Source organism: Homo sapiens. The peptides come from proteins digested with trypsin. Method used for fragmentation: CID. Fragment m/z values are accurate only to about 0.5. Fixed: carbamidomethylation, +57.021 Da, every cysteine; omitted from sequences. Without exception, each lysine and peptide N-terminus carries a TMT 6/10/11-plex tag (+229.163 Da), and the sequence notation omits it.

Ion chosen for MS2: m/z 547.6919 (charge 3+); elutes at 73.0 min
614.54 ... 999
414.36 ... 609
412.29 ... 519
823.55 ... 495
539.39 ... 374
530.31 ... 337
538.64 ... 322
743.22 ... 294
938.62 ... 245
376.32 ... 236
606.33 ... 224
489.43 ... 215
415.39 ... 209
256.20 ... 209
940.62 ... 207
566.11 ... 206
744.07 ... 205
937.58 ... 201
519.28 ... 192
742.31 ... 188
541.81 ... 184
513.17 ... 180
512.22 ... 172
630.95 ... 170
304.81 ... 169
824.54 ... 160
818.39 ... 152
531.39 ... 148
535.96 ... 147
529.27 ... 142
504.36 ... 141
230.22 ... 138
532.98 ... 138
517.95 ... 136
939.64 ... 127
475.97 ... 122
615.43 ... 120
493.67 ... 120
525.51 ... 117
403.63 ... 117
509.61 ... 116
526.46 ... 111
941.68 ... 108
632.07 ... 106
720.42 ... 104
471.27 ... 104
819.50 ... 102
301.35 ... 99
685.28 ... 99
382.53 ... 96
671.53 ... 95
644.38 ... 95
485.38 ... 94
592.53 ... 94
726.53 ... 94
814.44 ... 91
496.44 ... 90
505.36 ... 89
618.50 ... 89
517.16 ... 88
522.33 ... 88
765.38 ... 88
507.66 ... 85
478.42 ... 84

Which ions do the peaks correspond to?
ion	m/z
y(4)	726.53
y(5)	823.55
y(5)++	412.29
y(8)++	566.11
y(9)++	614.54
b(1)	301.35
b(2)	414.36
b(6)	818.39
precursor-H2O+++	541.81
b(2) M+1	415.39
b(6) M+1	819.50
y(5) M+1	824.54

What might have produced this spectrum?
AIPPPLPPKPR (prob. 0.99)

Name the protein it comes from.
Mitogen-activated protein kinase kinase kinase kinase 5 (MAP4K5, Q9Y4K4), residues 387 to 397.

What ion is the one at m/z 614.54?
The identity of the m/z 614.54 peak is y(9)++: the last 9 residues (PPPLPPKPR), charge 2+.